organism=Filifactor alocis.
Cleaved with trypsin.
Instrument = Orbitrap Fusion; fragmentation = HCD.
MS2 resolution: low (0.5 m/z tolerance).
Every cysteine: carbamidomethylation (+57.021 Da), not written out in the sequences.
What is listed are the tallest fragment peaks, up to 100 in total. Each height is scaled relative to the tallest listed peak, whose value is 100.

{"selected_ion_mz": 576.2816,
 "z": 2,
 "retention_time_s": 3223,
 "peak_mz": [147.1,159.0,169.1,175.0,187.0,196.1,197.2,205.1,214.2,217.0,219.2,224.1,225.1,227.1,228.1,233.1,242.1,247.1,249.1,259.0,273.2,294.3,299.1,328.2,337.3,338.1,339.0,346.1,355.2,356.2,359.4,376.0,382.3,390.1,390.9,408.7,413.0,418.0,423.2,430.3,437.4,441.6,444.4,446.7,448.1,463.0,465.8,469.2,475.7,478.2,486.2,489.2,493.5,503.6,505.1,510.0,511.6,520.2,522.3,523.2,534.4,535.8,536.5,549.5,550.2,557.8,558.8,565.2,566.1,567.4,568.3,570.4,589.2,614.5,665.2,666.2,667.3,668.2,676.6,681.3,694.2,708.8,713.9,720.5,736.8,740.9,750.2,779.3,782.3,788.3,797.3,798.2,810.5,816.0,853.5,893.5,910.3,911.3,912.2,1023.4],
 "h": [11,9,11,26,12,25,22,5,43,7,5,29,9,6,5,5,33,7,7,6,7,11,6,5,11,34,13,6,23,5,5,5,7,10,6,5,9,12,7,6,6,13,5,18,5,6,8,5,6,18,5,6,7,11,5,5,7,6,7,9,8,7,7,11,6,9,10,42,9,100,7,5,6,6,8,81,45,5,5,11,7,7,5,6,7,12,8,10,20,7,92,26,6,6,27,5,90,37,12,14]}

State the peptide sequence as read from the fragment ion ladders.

The precursor at m/z 576.2816 with charge 2+ has a neutral mass of 1150.549 Da.

y series, C-terminal residue first, counted from water plus a proton (19.018):
y1 175.0: +156.0 = R
y ion 478.2: +303.2 = possibly F + R, or M(+15.99) + R (order not shown)
y ion 565.2: +87.0 = S
y ion 666.2: +101.0 = T
y ion 797.3: +131.1 = M
y ion 910.3: +113.0 = L/I
y ion 1023.4: +113.1 = L/I
Intact peptide (MH+) less the final y ion: 128.2 = K/Q

b ions in order from the N-terminus, measured from a proton (1.007):
b2 242.1: +241.1 = possibly K/Q + L/I (order not shown)
b3 355.2: +113.1 = L/I
b4 486.2: +131.0 = M

Result: (K/Q)LLMTS[303.2]R, incomplete where a mass is shown. Each L may be isoleucine.

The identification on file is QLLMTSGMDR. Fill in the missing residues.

GMD accounts for the 303.2 gap (calc. 303.089).
Total: 1150.547 Da calculated, 1150.549 Da from the precursor.

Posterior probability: 99%
Peaks accounted for:
mz,ion
175.0,y1
214.2,a2
224.1,b2-H2O
242.1,b2
338.1,b3-NH3
355.2,b3
356.2,b3 M+1
469.2,b4-NH3
478.2,y4
486.2,b4
565.2,y5
566.1,y5 M+1
567.4,precursor-H2O^2
666.2,y6
667.3,y6 M+1
797.3,y7
798.2,y7 M+1
910.3,y8
911.3,y8 M+1
1023.4,y9